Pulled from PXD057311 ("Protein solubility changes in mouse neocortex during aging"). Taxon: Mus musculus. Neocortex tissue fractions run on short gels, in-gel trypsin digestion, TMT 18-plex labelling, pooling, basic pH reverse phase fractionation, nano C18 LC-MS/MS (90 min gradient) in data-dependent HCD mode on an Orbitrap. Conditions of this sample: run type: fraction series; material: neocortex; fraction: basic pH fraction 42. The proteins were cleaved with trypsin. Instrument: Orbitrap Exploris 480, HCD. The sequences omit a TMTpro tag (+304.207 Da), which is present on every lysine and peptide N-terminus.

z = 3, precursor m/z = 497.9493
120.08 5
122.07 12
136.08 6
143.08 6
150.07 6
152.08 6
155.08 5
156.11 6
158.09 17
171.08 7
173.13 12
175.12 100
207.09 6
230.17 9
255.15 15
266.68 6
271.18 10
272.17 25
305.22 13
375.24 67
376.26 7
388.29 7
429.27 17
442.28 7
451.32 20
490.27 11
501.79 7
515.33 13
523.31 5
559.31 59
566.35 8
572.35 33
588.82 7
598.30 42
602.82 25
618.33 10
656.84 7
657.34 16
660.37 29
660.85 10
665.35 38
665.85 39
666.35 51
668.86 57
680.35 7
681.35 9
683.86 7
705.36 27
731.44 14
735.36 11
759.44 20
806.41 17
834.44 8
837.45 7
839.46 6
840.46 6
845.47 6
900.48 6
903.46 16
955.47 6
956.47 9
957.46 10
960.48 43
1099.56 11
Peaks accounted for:
ion	m/z
GP internal	155.08
y1-NH3	158.09
y1	175.12
b2^2	266.68
y2-NH3	271.18
intact tag	305.22
y3	375.24
b1	376.26
y4	490.27
b7^2	501.79
b2-NH3	515.33
b8^2	559.31
b3-NH3	572.35
b9^2	602.82
y5	618.33
y6	705.36
y7	806.41
y8	903.46
y9	960.48
y10-NH3	1099.56
Assignment: ARGPTSQDSIR [99%]
Formula: C55[13C]7H107N19[15N]2O21; Precursor error: +9.0 ppm; Cleavages seen: 10 of 10; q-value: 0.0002; Taxon: Mus musculus